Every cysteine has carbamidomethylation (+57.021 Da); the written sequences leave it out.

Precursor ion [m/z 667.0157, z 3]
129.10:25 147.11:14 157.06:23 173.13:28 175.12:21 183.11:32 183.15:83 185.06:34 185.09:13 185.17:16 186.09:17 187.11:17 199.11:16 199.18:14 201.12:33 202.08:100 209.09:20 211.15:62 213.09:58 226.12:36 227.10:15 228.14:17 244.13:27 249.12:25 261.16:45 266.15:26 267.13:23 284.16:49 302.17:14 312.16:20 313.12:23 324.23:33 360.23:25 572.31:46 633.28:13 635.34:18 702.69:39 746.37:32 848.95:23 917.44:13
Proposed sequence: SNTPILVNDKDVMPDVNK, 90%
Elemental formula: C85H143N23O30S; Theoretical neutral mass: 1998.0092 Da; Bonds covered: 7 of 17; Protein: Glucose-6-phosphate isomerase (MGAL_10B071331, A0A8B6H328); Residues: 112-129; Taxon: Mytilus galloprovincialis; Observed mass: 1998.025 Da; Stretches of unproven order: S1-N2, P4-K10, D11-M13, P14-D15
Fragment ions: 129.10 = y(1)-18; 147.11 = y(1); 185.06 = b(2)-17; 202.08 = b(2); 244.13 = y(2)-17; 261.16 = y(2); 312.16 = int(PDV); 324.23 = int(PIL); 360.23 = y(3); 572.31 = y(5); 848.95 = y(15)^2; 917.44 = y(8)

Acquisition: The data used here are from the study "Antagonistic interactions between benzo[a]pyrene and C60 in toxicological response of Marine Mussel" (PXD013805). Species of origin: Mytilus galloprovincialis. Sample details: material: digestive gland. The sample was digested using trypsin. Acquisition instrument: LTQ Orbitrap Velos.